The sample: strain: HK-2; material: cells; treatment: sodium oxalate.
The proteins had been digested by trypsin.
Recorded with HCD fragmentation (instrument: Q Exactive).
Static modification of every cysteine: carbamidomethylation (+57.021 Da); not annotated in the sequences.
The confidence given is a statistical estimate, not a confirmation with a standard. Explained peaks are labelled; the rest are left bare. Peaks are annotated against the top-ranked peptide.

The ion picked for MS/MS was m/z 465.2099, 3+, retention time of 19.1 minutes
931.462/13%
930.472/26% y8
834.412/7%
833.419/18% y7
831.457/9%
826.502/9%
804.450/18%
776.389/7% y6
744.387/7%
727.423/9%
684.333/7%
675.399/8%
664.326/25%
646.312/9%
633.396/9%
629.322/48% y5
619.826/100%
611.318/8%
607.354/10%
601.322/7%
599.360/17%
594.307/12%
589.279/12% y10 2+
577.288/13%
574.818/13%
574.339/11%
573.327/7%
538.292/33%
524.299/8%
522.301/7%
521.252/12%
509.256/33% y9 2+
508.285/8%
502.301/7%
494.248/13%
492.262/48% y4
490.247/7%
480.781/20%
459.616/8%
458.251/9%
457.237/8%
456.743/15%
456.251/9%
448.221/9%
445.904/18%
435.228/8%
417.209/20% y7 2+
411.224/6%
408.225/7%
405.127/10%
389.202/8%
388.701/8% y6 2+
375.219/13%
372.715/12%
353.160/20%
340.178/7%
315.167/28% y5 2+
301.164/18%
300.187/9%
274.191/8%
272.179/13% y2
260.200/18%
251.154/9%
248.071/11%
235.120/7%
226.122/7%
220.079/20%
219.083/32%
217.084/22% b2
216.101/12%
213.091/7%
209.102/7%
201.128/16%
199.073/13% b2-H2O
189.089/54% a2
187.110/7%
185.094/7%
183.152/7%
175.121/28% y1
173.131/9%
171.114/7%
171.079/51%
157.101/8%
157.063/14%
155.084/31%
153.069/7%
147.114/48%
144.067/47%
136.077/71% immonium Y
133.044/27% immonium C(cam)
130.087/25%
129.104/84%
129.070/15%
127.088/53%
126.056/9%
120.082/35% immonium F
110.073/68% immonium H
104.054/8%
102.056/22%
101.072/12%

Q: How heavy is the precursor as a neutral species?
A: A neutral mass of 1392.608 Da follows from (m/z − 1.00728) × 3.

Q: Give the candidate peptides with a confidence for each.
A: DTCSPGFHGYPR (prob. 99%)